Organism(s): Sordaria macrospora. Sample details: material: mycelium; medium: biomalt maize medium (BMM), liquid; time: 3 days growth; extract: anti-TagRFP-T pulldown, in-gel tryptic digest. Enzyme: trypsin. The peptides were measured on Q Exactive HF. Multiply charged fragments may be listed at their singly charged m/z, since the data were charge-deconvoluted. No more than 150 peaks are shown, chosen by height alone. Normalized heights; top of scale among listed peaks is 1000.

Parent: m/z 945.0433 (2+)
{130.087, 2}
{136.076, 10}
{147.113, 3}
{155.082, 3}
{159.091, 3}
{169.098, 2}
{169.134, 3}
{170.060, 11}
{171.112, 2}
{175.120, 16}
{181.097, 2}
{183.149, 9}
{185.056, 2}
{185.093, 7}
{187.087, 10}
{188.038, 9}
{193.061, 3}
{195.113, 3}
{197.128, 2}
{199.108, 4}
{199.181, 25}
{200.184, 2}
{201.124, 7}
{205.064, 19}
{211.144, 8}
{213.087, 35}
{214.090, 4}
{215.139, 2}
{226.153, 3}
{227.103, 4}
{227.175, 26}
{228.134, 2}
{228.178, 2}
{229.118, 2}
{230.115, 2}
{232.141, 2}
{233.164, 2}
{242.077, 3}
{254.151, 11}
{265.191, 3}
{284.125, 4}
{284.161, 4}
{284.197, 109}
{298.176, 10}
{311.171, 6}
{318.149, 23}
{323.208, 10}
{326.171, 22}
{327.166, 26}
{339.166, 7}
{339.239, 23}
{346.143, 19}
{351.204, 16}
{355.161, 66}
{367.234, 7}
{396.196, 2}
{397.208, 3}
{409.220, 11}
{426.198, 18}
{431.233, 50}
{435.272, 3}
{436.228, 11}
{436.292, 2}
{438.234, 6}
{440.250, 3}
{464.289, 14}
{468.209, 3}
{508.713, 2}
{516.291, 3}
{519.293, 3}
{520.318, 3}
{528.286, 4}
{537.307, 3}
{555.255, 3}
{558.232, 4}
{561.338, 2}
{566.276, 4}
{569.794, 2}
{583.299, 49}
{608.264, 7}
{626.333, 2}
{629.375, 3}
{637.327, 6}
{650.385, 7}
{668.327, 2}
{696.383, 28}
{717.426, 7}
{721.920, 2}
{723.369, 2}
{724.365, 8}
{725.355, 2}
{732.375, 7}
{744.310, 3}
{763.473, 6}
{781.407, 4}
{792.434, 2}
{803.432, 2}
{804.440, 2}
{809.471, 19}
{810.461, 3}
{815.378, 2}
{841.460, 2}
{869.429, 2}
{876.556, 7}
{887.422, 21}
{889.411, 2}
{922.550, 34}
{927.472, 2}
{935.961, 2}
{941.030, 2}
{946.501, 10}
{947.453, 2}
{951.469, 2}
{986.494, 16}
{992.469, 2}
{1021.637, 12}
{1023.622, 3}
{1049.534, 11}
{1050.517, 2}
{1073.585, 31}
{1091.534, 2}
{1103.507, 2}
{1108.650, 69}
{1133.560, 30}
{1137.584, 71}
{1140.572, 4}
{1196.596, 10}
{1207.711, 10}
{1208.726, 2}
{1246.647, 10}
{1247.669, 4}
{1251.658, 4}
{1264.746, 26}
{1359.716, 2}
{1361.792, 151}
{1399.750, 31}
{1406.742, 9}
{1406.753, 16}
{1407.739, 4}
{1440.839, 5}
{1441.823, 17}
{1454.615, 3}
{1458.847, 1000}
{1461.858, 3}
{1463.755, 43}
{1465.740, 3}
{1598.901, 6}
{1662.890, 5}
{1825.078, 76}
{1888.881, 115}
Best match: LLGM[Oxidation]PPGVSVLLIFFNR
Est. probability: 99%
PTMs: oxidation on M4; Precursor error: +4.0 ppm; Cleavages seen: 13 of 16; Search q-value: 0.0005; Protein: Linoleate diol synthase (SMACR_09193, A0A8S9A3N1); Organism: Sordaria macrospora; Observed mass: 1888.072 Da; Order taken from the database: S9-V10, F15-N16
Peaks accounted for: {"155.082": "int(PG)", "171.112": "int(LG)", "175.120": "y1", "195.113": "int(PP)", "199.181": "a2", "200.184": "a2 isotope", "205.064": "int(GM[Oxidation])", "227.175": "b2", "228.178": "b2 isotope", "254.151": "int(PGV)", "284.197": "b3", "318.149": "int(LGM[Oxidation])", "351.204": "int(PPGV)", "367.234": "b4-CH4SO", "431.233": "b4", "436.228": "y3", "438.234": "int(PPGVS)", "440.250": "int(PGVSV)", "464.289": "b5-CH4SO", "528.286": "b5", "537.307": "int(PPGVSV)", "561.338": "b6-CH4SO", "566.276": "y4-NH3", "583.299": "y4", "696.383": "y5", "717.426": "b8-CH4SO", "792.434": "y6-NH3", "809.471": "y6", "922.550": "y7", "1108.650": "y9", "1207.711": "y10", "1264.746": "y11", "1361.792": "y12", "1440.839": "y13-H2O", "1441.823": "y13-NH3", "1458.847": "y13", "1598.901": "y15-CH4SO", "1662.890": "y15"}